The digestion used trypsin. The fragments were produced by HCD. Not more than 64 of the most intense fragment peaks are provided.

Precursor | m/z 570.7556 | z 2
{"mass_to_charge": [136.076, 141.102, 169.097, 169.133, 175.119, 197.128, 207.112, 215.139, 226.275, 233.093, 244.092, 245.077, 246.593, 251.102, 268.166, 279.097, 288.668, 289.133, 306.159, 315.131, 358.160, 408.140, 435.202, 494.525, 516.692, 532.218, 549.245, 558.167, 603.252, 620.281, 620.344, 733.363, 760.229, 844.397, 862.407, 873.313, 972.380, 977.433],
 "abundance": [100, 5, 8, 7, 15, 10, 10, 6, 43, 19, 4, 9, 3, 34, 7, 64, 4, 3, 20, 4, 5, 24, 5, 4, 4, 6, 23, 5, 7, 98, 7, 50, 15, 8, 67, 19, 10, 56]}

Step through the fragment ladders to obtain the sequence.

Precursor record: m/z 570.7556 | charge 2+ | neutral mass 1139.497 Da.

Stepping through the y ions from the C-terminus, beginning from water plus a proton (19.018):
y1 175.119: +156.101 = R
y2 306.159: +131.040 = M
y3 435.202: +129.043 = E
y4 549.245: +114.043 = N
y5 620.281: +71.036 = A
y6 733.363: +113.082 = L/I
y7 862.407: +129.044 = E
y8 977.433: +115.026 = D
The whole peptide (MH+) lies 163.07 above the last y ion, matching Y

We read the b series from the N-terminus, starting from a proton (1.007):
b2 279.097: +278.090 = a gap consistent with D + Y, or F + M, or M + M(+15.99)
b3 408.140: +129.043 = E

The peptide assignment is YDEIANEMR, for which the calculated mass is 1139.492 Da. Note that the steps do not separate L from I.

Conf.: 99%
Peak annotations: 136.076 -> immonium Y, 175.119 -> y1+, 244.092 -> internal NE, 245.077 -> internal DE, 251.102 -> a2+, 279.097 -> b2+, 289.133 -> y2-NH3+, 306.159 -> y2+, 315.131 -> internal ANE, 358.160 -> internal DEI, 408.140 -> b3+, 435.202 -> y3+, 532.218 -> y4-NH3+, 549.245 -> y4+, 603.252 -> y5-NH3+, 620.281 -> y5+, 733.363 -> y6+, 844.397 -> y7-H2O+, 862.407 -> y7+, 977.433 -> y8+